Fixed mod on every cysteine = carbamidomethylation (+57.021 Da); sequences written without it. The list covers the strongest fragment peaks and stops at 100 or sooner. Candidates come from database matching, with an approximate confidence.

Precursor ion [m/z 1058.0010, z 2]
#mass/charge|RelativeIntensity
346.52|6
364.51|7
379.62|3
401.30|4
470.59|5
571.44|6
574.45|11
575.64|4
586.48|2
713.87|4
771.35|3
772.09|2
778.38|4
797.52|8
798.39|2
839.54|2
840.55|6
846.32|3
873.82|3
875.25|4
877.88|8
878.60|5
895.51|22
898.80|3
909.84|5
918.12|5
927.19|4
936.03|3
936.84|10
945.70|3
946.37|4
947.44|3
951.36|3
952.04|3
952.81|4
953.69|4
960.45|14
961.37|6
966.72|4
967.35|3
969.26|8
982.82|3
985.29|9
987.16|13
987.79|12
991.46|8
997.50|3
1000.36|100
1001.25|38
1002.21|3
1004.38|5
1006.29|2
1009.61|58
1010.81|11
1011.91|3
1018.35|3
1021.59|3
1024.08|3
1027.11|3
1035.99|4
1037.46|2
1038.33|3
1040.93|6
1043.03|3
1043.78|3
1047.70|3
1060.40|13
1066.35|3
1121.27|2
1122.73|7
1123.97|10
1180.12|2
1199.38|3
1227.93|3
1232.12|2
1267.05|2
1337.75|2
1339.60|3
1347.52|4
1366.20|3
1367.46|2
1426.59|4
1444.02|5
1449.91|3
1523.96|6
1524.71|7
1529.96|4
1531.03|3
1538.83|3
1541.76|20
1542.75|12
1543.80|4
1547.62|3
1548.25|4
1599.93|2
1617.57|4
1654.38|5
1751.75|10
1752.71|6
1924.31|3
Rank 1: LIHPLPPAITS[Phospho]PETS[Phospho]PER [75%]; else LIHPLPPAIT[Phospho]SPETS[Phospho]PER [20%]
Localization is not certain.
Source protein: Serine/threonine-protein phosphatase BSL3 (BSL3, Q9SHS7)
Location: 954-971
Taxon: Arabidopsis thaliana
Neutral mass: 2113.987 Da
Annotated peaks under the best match: 401.30 y3+; 798.39 y6+; 895.51 y7+; 1541.76 y13+; 1751.75 y15+; 574.45 b5+; 839.54 b8+; 571.44 y5-H3PO4+; 797.52 y7-H3PO4+; 1426.59 y12-H2O+; 1524.71 y13-NH3+; 1122.73 b11-H3PO4+; 1449.91 b14-H3PO4+; 1529.96 b14-H2O+; 575.64 b5+ M+1; 1531.03 b14-H2O+ M+1; 1542.75 y13+ M+1; 1752.71 y15+ M+1

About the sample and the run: The origin of the sample is Arabidopsis thaliana. The sample: strain: Columbia-0; genotype: wild type; time: 10 d growth, 5 min treatment; medium: modified Murashige and Skoog liquid medium with 1% sucrose; extract: soluble fraction, phosphopeptides enriched by TiO2; fraction: SCX fraction 6. Source instrument: LTQ Orbitrap. Fragment masses are of low resolution, good to about 0.5 m/z.